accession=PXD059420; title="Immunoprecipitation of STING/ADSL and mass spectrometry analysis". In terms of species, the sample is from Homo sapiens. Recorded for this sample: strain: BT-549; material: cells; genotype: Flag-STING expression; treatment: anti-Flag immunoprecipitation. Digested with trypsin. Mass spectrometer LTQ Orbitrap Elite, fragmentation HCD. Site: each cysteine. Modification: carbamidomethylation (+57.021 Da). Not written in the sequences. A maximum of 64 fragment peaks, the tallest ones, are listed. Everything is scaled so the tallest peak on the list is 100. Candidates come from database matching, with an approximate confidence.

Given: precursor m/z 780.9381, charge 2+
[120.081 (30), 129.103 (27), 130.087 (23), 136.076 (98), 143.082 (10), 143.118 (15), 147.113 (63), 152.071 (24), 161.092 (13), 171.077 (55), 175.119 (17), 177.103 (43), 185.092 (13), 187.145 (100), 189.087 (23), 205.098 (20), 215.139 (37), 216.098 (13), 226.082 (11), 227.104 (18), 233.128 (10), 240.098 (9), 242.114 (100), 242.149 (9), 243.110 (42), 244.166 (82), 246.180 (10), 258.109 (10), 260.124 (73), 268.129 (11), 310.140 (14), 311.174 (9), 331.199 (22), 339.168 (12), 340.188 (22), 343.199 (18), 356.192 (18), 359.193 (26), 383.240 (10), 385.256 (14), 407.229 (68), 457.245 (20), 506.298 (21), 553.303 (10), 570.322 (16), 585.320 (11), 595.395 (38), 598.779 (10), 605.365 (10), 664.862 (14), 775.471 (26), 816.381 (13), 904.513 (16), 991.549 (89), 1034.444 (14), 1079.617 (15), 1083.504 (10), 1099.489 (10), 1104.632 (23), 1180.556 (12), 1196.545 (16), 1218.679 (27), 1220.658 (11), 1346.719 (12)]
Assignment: TLQNISEGLVVYPK 99%
Chemical formula: C71H117N17O22
Theoretical neutral mass: 1559.8559 Da
Error: +3.7 ppm
Intensity explained: 52%
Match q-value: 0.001
Protein match: Adenylosuccinate lyase (ADSL, P30566)
Ions assigned:
[120.081 (30) ?, 129.103 (27) y1-H2O+, 130.087 (23) y1-NH3+, 136.076 (98) imm Y, 143.082 (10) ?, 143.118 (15) ?, 147.113 (63) y1+, 152.071 (24) ?, 161.092 (13) ?, 171.077 (55) ?, 175.119 (17) ?, 177.103 (43) ?, 185.092 (13) ?, 187.145 (100) a2+, 189.087 (23) ?, 205.098 (20) ?, 215.139 (37) b2+, 216.098 (13) ?, 226.082 (11) ?, 227.104 (18) ?, 233.128 (10) ?, 240.098 (9) ?, 242.114 (100) ?, 242.149 (9) LQ internal, 243.110 (42) QN internal, 244.166 (82) y2+, 246.180 (10) ?, 258.109 (10) ?, 260.124 (73) ?, 268.129 (11) ?, 310.140 (14) ?, 311.174 (9) ?, 331.199 (22) ?, 339.168 (12) ?, 340.188 (22) ?, 343.199 (18) b3+, 356.192 (18) LQN internal, 359.193 (26) ?, 383.240 (10) ?, 385.256 (14) ?, 407.229 (68) y3+, 457.245 (20) b4+, 506.298 (21) y4+, 553.303 (10) b5-NH3+, 570.322 (16) b5+, 585.320 (11) ?, 595.395 (38) ?, 598.779 (10) ?, 605.365 (10) y5+, 664.862 (14) y12-H2O++, 775.471 (26) y7+, 816.381 (13) ?, 904.513 (16) y8+, 991.549 (89) y9+, 1034.444 (14) ?, 1079.617 (15) ?, 1083.504 (10) ?, 1099.489 (10) ?, 1104.632 (23) y10+, 1180.556 (12) ?, 1196.545 (16) ?, 1218.679 (27) y11+, 1220.658 (11) ?, 1346.719 (12) y12+]